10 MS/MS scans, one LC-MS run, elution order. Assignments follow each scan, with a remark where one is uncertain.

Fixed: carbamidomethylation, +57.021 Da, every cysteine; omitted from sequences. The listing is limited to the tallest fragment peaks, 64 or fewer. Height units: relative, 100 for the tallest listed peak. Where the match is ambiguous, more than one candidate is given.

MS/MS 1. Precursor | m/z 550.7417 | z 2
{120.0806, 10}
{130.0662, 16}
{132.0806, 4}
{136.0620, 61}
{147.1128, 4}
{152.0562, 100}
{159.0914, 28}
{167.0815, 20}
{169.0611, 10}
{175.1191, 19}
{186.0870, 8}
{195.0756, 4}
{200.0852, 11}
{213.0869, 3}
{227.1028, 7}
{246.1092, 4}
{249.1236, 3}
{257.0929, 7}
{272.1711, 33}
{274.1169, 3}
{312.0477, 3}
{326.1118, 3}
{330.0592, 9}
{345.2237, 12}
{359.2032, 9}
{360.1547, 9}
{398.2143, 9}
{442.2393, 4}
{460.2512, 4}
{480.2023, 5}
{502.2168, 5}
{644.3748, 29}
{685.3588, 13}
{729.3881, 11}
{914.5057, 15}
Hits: {"WSS(+79.97)TVTSPR": "80%", "WSST(+79.97)VTSPR": "20%"}
Protein's organism: Homo sapiens
Fragment assignments for the leading candidate: 159.0914 (immonium W) | 175.1191 (y1) | 272.1711 (y2) | 274.1169 (b2) | 359.2032 (y3) | 442.2393 (y4-H2O) | 460.2512 (y4) | 729.3881 (y7-H3PO4)

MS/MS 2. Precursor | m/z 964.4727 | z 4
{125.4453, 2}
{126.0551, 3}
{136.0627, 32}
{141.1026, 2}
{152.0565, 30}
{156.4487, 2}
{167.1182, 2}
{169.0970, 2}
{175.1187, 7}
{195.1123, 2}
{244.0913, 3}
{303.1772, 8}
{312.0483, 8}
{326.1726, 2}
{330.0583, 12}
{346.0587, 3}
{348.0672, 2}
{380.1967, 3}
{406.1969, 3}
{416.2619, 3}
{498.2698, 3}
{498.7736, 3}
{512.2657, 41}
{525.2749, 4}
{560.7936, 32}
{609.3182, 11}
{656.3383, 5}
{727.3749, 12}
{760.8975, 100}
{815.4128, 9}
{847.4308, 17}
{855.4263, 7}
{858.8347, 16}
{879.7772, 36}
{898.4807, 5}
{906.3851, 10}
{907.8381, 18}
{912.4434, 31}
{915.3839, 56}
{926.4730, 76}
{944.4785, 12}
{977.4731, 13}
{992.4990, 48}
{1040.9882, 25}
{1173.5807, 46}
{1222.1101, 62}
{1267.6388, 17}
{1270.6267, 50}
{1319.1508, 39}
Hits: {"LYELHAAGAPPPPPPGHAPAPES(+79.97)PRPGSGSGSGPGLAPAR": "90%"}
Bond coverage: 11 of 39
Protein's organism: Homo sapiens
Residues the ladder does not order: L1-E3, L4-H5, A7-G8, P13-S23, P24-R25, P26-A39
Fragment assignments: 141.1026 (int. AP-CO) | 167.1182 (int. PP-CO) | 169.0970 (int. AP) | 175.1187 (y1) | 195.1123 (int. PP) | 406.1969 (b3) | 512.2657 (b10(2+)) | 560.7936 (b11(2+)) | 609.3182 (b12(2+)) | 656.3383 (b5) | 727.3749 (b6) | 760.8975 (y17(2+)) | 855.4263 (b8) | 898.4807 (a9) | 912.4434 (y29(3+)) | 926.4730 (b9) | 992.4990 (y22-H3PO4(2+)) | 1173.5807 (y26-H3PO4(2+)) | 1222.1101 (y27-H3PO4(2+)) | 1267.6388 (y15) | 1270.6267 (y28-H3PO4(2+))

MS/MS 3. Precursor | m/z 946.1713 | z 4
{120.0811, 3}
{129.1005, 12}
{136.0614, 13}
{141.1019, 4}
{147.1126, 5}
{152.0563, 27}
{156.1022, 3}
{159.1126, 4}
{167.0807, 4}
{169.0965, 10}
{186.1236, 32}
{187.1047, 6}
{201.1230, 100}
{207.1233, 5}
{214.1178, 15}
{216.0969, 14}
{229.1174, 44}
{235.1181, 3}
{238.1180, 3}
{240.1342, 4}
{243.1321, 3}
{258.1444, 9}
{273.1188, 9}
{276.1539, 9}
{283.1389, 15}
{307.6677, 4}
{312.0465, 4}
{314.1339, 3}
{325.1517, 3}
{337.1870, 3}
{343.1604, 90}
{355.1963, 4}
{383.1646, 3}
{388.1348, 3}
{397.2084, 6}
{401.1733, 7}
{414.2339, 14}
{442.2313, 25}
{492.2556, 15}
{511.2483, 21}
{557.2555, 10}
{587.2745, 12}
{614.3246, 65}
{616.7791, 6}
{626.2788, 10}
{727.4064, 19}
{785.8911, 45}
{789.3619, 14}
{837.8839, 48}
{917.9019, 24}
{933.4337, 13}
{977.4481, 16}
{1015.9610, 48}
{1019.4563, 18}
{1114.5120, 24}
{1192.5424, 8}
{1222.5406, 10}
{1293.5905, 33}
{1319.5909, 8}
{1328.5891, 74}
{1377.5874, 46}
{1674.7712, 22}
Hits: {"DINVSVGSQQPDTKDS(+79.97)PVCPHFTTNGNENSSIEK": "80%", "DINVSVGSQQPDT(+79.97)KDSPVCPHFTTNGNENSSIEK": "10%"}
Protein's organism: Homo sapiens
Fragment assignments for the leading candidate: 120.0811 (immonium F) | 129.1005 (y1-H2O) | 147.1126 (y1) | 186.1236 (int. NV-CO) | 201.1230 (a2) | 207.1233 (int. PH-CO) | 214.1178 (int. NV) | 216.0969 (int. SQ) | 229.1174 (b2) | 235.1181 (int. PH) | 243.1321 (int. IE) | 258.1444 (y2-H2O) | 273.1188 (int. GSQ) | 276.1539 (y2) | 314.1339 (int. PDT) | 325.1517 (b3-H2O) | 343.1604 (b3) | 414.2339 (a4) | 442.2313 (b4) | 511.2483 (b5-H2O) | 557.2555 (int. PDTKD) | 789.3619 (y14(2+)) | 837.8839 (y15(2+)) | 917.9019 (y16(2+)) | 977.4481 (y9) | 1015.9610 (y18(2+)) | 1192.5424 (y11) | 1293.5905 (y12) | 1328.5891 (y24-H3PO4(2+)) | 1377.5874 (y24(2+)) | 1674.7712 (y15)

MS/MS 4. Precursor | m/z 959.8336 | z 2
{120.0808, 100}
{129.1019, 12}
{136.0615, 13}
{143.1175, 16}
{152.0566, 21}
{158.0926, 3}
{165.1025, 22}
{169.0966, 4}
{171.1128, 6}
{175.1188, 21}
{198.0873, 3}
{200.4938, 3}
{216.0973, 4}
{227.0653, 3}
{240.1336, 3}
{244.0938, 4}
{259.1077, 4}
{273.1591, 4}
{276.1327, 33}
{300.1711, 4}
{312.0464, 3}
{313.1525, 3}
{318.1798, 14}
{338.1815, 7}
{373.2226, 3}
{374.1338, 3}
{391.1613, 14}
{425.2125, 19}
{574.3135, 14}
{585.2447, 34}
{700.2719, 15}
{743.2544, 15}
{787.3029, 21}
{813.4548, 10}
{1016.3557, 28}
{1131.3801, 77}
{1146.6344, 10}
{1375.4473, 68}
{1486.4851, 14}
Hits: {"GLFQDEDS(+79.97)CSDCSYR": "95%"}
Bond coverage: 8 of 14
Protein's organism: Homo sapiens
Residues the ladder does not order: G1-L2, Q4-C9
Fragment assignments: 120.0808 (immonium F) | 143.1175 (a2) | 158.0926 (y1-NH3) | 171.1128 (b2) | 175.1188 (y1) | 216.0973 (int. QD-CO) | 244.0938 (int. QD) | 276.1327 (int. FQ) | 300.1711 (b3-H2O) | 318.1798 (b3) | 338.1815 (y2) | 391.1613 (int. FQD) | 425.2125 (y3) | 585.2447 (y4) | 700.2719 (y5) | 787.3029 (y6) | 1016.3557 (y8-H3PO4) | 1131.3801 (y9-H3PO4) | 1375.4473 (y11-H3PO4)

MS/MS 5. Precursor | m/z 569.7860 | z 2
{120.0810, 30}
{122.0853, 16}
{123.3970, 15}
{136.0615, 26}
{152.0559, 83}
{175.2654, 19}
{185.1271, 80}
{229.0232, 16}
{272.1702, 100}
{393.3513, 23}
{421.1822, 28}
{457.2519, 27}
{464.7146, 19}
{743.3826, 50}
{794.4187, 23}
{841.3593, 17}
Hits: {"LALPGFST(+79.97)PR": "80%", "LALPGFS(+79.97)TPR": "10%"}
Protein's organism: Homo sapiens
Fragment assignments for the leading candidate: 120.0810 (immonium F) | 185.1271 (b2) | 272.1702 (y2) | 421.1822 (y7(2+)) | 743.3826 (y7-H3PO4) | 841.3593 (y7)

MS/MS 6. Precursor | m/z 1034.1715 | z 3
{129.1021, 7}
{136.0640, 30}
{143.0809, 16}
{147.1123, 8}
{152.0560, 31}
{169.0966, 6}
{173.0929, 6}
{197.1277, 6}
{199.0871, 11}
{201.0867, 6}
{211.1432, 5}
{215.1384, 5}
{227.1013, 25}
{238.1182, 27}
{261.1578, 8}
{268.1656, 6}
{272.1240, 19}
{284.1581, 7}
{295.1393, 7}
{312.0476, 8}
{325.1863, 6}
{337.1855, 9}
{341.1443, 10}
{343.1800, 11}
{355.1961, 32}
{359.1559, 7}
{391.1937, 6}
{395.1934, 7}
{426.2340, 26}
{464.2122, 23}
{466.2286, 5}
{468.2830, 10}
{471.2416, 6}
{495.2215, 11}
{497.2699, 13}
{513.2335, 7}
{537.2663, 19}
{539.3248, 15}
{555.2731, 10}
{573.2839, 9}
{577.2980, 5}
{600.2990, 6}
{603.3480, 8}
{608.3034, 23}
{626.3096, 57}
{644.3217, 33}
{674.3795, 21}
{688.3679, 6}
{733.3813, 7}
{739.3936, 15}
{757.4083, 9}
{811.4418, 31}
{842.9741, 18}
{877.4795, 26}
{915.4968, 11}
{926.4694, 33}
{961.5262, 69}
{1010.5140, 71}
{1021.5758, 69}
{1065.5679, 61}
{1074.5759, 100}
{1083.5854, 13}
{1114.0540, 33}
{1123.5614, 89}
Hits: {"AAESLTAIPEPAS(+79.97)PQLLET(+79.97)PIHASQIQK": "99%"}
Bond coverage: 11 of 27
Protein's organism: Homo sapiens
Residues the ladder does not order: L5-T6, P9-T19, P20-I21, S24-Q27
Fragment assignments: 129.1021 (y1-H2O) | 143.0809 (b2) | 147.1123 (y1) | 169.0966 (int. PA) | 173.0929 (int. TA) | 197.1277 (int. LT-H2O) | 201.0867 (int. AE) | 211.1432 (int. IP) | 215.1384 (int. LT) | 227.1013 (int. PE) | 272.1240 (b3) | 341.1443 (b4-H2O) | 359.1559 (b4) | 395.1934 (int. PEPA) | 555.2731 (b6-H2O) | 573.2839 (b6) | 603.3480 (y5) | 626.3096 (b7-H2O) | 644.3217 (b7) | 674.3795 (y6) | 739.3936 (b8-H2O) | 757.4083 (b8) | 811.4418 (y7) | 842.9741 (y15-H3PO4(2+)) | 926.4694 (y16-H3PO4(2+)) | 1010.5140 (y18-H3PO4(2+)) | 1021.5758 (y9) | 1123.5614 (y20-H3PO4(2+))

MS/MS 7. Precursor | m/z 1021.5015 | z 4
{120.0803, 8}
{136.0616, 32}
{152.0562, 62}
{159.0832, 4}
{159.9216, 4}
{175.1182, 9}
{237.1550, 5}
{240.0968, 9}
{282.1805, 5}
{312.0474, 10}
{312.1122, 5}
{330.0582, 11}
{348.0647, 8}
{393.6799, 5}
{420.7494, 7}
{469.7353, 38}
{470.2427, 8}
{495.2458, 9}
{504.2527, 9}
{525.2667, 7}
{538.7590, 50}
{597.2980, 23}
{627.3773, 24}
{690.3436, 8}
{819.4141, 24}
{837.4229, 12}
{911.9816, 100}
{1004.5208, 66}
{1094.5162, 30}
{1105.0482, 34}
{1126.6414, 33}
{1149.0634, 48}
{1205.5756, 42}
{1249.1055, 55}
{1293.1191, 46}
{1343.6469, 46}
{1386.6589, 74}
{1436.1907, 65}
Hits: {"RLS(+79.97)ITSVTSSVVSTSSNSSDNAPSRPGSDGSILEPLLER": "45%", "RLSIT(+79.97)SVTSSVVSTSSNSSDNAPSRPGSDGSILEPLLER": "30%", "RLSITS(+79.97)VTSSVVSTSSNSSDNAPSRPGSDGSILEPLLER": "15%"}
Protein's organism: Homo sapiens
Fragment assignments for the leading candidate: 175.1182 (y1) | 420.7494 (b8-H3PO4(2+)) | 469.7353 (b8(2+)) | 504.2527 (b9-H2O(2+)) | 597.2980 (b11-H2O(2+)) | 627.3773 (y5) | 690.3436 (b13-H2O(2+)) | 819.4141 (b7-H2O) | 837.4229 (b7) | 911.9816 (y17(2+)) | 1004.5208 (y19(2+)) | 1094.5162 (b10-H2O) | 1126.6414 (y10) | 1149.0634 (y22(2+)) | 1293.1191 (y25(2+)) | 1343.6469 (y26(2+))

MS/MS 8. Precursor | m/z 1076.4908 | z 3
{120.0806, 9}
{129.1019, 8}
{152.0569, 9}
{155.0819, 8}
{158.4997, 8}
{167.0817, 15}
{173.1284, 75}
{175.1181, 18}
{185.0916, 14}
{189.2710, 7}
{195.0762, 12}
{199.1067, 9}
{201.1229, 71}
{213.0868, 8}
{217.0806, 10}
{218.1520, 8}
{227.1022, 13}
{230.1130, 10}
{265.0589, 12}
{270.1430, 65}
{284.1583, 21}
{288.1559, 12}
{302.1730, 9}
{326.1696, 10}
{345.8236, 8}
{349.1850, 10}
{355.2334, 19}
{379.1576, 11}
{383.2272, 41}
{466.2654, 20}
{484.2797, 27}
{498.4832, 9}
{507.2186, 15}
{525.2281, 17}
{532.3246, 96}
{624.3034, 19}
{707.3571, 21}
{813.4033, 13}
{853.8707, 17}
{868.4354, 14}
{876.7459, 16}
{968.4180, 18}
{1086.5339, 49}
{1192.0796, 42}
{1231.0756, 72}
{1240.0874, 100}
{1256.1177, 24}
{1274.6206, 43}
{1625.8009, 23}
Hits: {"TVSLT(+79.97)PSPTTQVET(+79.97)PDLVDHDNTSPLFR": "55%", "TVSLTPS(+79.97)PTTQVET(+79.97)PDLVDHDNTSPLFR": "15%", "TVS(+79.97)LTPSPTTQVET(+79.97)PDLVDHDNTSPLFR": "5%", "none of these": "25%"}
Fragment assignments for the leading candidate: 120.0806 (immonium F) | 167.0817 (int. PS-H2O) | 173.1284 (a2) | 175.1181 (y1) | 185.0916 (int. PS) | 199.1067 (int. PT) | 201.1229 (b2) | 213.0868 (int. PD) | 230.1130 (int. TQ) | 270.1430 (b3-H2O) | 288.1559 (b3) | 326.1696 (int. PDL) | 383.2272 (b4-H2O) | 484.2797 (b5-H3PO4) | 532.3246 (y4) | 707.3571 (y12(2+)) | 813.4033 (y14(2+)) | 968.4180 (y16(2+)) | 1086.5339 (y9) | 1274.6206 (b12-H2O) | 1625.8009 (y14)

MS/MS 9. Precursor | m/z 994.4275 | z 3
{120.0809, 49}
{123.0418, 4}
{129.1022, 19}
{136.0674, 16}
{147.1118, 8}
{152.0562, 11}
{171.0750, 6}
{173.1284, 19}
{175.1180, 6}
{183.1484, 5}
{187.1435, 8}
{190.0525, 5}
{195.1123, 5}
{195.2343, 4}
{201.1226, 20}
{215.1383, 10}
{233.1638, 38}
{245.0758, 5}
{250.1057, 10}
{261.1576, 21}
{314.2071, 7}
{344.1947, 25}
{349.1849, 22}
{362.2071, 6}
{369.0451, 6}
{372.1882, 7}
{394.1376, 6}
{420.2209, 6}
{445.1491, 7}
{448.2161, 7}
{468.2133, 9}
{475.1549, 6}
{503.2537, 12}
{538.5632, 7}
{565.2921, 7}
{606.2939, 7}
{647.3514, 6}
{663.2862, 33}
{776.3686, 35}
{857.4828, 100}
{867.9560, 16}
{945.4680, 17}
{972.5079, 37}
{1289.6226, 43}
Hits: {"TVLY(+79.97)NDDSDNDNFVSTEDPLNLGTSR": "65%", "TVLYNDDS(+79.97)DNDNFVSTEDPLNLGTSR": "25%"}
Protein's organism: Homo sapiens
Fragment assignments for the leading candidate: 120.0809 (immonium F) | 173.1284 (a2) | 175.1180 (y1) | 201.1226 (b2) | 245.0758 (int. ED) | 314.2071 (b3) | 420.2209 (y4) | 448.2161 (int. NFVS) | 647.3514 (y6) | 857.4828 (y8) | 972.5079 (y9) | 1289.6226 (y12)

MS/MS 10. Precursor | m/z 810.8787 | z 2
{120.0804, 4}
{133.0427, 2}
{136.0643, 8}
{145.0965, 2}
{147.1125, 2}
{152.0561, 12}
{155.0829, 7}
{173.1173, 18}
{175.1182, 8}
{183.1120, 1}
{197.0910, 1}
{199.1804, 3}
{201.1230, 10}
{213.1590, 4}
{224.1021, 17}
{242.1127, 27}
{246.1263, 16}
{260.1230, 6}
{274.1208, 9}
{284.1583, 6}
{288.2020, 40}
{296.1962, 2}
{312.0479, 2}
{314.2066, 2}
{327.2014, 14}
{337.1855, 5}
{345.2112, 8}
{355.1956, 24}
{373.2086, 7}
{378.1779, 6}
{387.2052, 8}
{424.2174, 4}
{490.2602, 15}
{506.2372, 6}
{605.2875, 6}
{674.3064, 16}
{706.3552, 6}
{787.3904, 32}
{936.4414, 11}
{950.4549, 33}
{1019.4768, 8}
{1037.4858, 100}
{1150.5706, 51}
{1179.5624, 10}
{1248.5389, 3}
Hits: {"ATSILSYLS(+79.97)DSDLR": "99%"}
Bond coverage: 6 of 13
Protein's organism: Homo sapiens
Residues the ladder does not order: A1-S3, L5-S9, S11-D12
Fragment assignments: 145.0965 (a2) | 155.0829 (b2-H2O) | 175.1182 (y1) | 183.1120 (int. SI-H2O) | 201.1230 (int. SI) | 242.1127 (b3-H2O) | 260.1230 (b3) | 288.2020 (y2) | 296.1962 (int. SIL-H2O) | 314.2066 (int. SIL) | 345.2112 (a4) | 355.1956 (b4-H2O) | 373.2086 (b4) | 490.2602 (y4) | 605.2875 (y5) | 674.3064 (y6-H3PO4) | 787.3904 (y7-H3PO4) | 950.4549 (y8-H3PO4) | 1037.4858 (y9-H3PO4) | 1150.5706 (y10-H3PO4) | 1248.5389 (y10)

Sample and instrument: The sample under study is from Homo sapiens. Proteomic and phosphoproteomic profiling of a panel of AML, esophageal and hepatocellular carcinoma cell lines, each grown in three independent cultures, to train a machine learning model that ranks anti-cancer drugs by efficacy. Runs are basal profiles without drug treatment. Urea lysis, trypsin digestion, Oasis HLB desalting, TiO2 phosphopeptide enrichment; LC-MS/MS on Dionex UltiMate 3000 with Q Exactive Plus, 60 min gradient, data-dependent HCD acquisition. Conditions of this sample: material: cancer cell line. Peptides were generated by digestion with trypsin. Recorded on Q Exactive Plus.